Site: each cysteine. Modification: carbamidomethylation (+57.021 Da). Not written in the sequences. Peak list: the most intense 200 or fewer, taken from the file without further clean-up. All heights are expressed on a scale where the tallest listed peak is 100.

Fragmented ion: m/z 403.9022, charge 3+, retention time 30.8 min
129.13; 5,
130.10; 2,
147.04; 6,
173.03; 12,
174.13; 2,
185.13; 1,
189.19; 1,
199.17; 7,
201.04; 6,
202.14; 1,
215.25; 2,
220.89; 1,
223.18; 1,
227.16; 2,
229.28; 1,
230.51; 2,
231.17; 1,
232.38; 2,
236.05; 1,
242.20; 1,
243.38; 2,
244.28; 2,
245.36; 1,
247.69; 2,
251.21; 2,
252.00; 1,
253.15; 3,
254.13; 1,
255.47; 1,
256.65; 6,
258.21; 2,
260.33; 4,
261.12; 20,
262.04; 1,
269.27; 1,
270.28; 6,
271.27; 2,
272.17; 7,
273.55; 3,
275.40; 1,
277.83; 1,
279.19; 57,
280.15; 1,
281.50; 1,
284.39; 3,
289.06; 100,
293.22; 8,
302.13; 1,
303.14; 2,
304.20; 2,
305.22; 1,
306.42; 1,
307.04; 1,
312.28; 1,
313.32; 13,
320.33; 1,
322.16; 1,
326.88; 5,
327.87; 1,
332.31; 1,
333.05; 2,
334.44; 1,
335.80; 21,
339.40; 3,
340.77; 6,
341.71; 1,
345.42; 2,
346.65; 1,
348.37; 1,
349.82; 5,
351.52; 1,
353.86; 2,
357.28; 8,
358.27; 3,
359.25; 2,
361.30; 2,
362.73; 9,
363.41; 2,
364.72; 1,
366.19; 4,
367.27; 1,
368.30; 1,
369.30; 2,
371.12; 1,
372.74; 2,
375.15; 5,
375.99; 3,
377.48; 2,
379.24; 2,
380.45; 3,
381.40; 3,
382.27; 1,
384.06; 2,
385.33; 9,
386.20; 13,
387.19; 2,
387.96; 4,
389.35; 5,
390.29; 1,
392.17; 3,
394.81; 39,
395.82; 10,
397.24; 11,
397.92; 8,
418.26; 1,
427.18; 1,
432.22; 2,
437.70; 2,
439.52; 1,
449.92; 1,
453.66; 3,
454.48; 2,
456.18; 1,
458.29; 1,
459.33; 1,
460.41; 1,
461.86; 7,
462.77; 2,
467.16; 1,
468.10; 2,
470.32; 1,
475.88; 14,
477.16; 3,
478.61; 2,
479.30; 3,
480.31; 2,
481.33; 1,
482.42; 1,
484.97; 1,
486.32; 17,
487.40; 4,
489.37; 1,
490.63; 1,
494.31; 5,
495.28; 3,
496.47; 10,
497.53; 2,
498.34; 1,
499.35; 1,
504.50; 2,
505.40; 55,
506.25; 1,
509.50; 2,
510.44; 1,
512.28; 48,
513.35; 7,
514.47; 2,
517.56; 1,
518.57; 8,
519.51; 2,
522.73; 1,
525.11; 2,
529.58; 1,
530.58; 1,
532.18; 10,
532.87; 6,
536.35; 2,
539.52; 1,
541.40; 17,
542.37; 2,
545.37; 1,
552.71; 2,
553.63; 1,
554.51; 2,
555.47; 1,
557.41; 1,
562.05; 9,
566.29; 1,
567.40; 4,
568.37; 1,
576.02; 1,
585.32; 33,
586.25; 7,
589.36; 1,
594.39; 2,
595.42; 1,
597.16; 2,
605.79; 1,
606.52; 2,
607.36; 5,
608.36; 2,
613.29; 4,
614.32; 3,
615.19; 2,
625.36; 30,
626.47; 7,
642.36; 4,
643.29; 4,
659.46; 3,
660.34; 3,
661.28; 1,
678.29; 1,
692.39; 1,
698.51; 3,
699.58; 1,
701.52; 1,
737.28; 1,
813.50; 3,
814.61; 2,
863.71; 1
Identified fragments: 147.04 y1 | 397.24 y3 | 512.28 y4 | 625.36 y5 | 313.32 y5^2 | 362.73 y6^2 | 505.40 y8^2 | 562.05 y9^2 | 201.04 b2 | 357.28 b3 | 486.32 b4 | 585.32 b5 | 698.51 b6 | 813.50 b7 | 475.88 b8^2 | 532.18 b9^2 | 494.31 y4-H2O | 496.47 y8-H2O^2 | 173.03 a2 | 397.92 prec-H2O^3 | 358.27 b3 iso1 | 487.40 b4 iso1 | 513.35 y4 iso1 | 586.25 b5 iso1 | 626.47 y5 iso1 | 699.58 b6 iso1 | 814.61 b7 iso1
Peptide: SIREVLDHLK - high, 99%
Modified residues: none; Theoretical neutral mass: 1208.6877 Da; Share of listed intensity explained: 35%; Bonds covered: 9 of 9; Protein: Uncharacterized protein YuaE (yuaE, O32078); Position in protein: 33-42; Species: Bacillus subtilis; Neutral mass: 1208.685 Da; Specificity: one end was not made by the enzyme; Residues the ladder does not order: none

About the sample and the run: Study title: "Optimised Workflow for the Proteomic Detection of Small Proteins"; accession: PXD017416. Taxonomy: Bacillus subtilis subsp. subtilis str. 168. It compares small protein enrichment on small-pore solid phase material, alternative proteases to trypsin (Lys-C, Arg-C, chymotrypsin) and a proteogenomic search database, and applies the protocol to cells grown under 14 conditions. The sample: strain: 168 trp+; material: cells (intracellular proteins); extract: Lys-C digest; method: LTQ Orbitrap Elite, CID. Digestion protease: trypsin. The spectra were recorded with CID fragmentation. Fragment tolerance: 0.5 m/z.